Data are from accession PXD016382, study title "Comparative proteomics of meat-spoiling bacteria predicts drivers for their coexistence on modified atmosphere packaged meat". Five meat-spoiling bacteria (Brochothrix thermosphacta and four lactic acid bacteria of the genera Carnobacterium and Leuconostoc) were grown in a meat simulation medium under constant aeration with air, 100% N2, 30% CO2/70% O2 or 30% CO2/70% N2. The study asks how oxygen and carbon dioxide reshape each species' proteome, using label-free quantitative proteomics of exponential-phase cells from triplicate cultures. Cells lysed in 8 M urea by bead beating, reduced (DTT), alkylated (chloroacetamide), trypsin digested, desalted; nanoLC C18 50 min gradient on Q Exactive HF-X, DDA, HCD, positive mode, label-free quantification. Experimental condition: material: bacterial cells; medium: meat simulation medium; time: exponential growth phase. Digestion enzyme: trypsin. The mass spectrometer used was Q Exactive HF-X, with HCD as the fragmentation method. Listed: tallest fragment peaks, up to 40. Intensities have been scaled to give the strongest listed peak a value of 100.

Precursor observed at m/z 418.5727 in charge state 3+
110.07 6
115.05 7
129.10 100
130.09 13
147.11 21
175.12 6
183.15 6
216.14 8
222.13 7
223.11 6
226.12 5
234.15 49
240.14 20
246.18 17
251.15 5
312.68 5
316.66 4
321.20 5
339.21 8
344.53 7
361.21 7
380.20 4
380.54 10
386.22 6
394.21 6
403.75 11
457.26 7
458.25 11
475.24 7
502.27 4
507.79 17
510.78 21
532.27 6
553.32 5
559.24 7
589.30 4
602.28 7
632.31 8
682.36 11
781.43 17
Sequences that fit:
#1 [Gln->pyro-Glu]-QKVERPIADSK, firm
Modifications: cyclisation to pyroglutamate on the N-terminus; Monoisotopic mass: 1252.6776 Da; Cleavages seen: 6 of 10; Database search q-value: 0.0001; Residues whose order the peaks leave open: Q1-K2, E4-R5, I7-D9
Peak annotations: y1-H2O+ at 129.10 | y1-NH3+ at 130.09 | y1+ at 147.11 | y2-H2O+ at 216.14 | b2-H2O+ at 222.13 | b2-NH3+ at 223.11 | y2+ at 234.15 | b2+ at 240.14 | b5++ at 312.68 | b3-H2O+ at 321.20 | b3+ at 339.21 | b6++ at 361.21 | y8++ at 458.25 | b9-NH3++ at 502.27 | y9++ at 507.79 | b9++ at 510.78